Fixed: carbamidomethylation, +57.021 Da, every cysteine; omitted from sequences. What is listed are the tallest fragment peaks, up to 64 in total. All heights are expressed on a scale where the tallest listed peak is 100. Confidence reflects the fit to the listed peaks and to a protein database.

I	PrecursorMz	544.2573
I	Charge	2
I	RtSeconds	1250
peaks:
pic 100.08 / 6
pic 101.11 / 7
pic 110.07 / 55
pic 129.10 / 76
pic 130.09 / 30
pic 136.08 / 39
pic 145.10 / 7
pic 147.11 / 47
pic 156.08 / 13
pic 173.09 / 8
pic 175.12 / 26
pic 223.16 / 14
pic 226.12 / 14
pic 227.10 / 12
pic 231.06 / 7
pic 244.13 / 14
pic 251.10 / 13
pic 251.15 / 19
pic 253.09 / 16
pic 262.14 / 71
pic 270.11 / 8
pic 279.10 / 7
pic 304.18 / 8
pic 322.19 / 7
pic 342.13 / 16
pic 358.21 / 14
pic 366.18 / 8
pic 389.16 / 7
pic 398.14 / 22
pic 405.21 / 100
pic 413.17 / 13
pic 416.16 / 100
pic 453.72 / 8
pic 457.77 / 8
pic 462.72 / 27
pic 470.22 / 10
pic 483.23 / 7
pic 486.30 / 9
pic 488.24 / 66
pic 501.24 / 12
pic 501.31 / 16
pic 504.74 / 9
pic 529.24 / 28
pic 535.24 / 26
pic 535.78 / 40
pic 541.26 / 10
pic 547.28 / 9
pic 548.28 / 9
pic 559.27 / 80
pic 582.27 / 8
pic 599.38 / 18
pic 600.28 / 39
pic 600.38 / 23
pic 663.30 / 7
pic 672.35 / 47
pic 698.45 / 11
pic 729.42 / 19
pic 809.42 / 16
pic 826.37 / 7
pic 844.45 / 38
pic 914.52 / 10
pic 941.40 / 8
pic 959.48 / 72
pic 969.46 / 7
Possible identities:
* YDHIAPEDK | secure
PTMs: none
Elemental formula: C48H70N12O17
Precursor mass error: +1.7 ppm
Share of listed intensity explained: 71%
Source protein: Uncharacterized protein (AXG93_209s1180, A0A176VHK3)
Protein's organism: Marchantia polymorpha
Ion assignments: 416.16 b_3, 405.21 y_7 2+, 559.27 y_5, 129.10 y_1-H2O, 262.14 y_2, 488.24 y_4, 110.07 imm(H), 147.11 y_1, 672.35 y_6, 136.08 imm(Y), 600.28 b_5, 130.09 y_1-NH3, 529.24 b_4, 462.72 y_8 2+, 535.24 precursor-H2O 2+, 398.14 b_3-H2O, 251.15 HI internal, 253.09 DH internal, 809.42 y_7, 342.13 PED internal, 223.16 HI-CO internal, 244.13 y_2-H2O, 251.10 a_2, 413.17 APED internal, 227.10 PE internal, 501.24 a_4, 470.22 y_4-H2O, 541.26 y_5-H2O, 941.40 b_8, 453.72 y_8-H2O 2+, 582.27 b_5-H2O, 366.18 DHI internal, 322.19 HIA internal, 279.10 b_2, 826.37 b_7, 101.11 imm(K)
Looks chimeric with: KDDEVQVVR, 2+, precursor 544.29. Ions: 175.12 y_1, 501.31 y_4, 600.38 y_5, 729.42 y_6, 844.45 y_7, 959.48 y_8

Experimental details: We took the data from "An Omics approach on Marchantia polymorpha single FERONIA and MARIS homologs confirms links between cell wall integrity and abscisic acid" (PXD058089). The sample analysed here came from Marchantia polymorpha. Sample conditions: run type: fraction series; material: thallus with rhizoids; pooled conditions: Tak-1, Tak-2, Mpfer-1, Mpmri-1; extract: strong cation exchange fractionation; fraction: SCX fraction 6. The digest was prepared with trypsin. Instrument = Q Exactive Plus; fragmentation = HCD.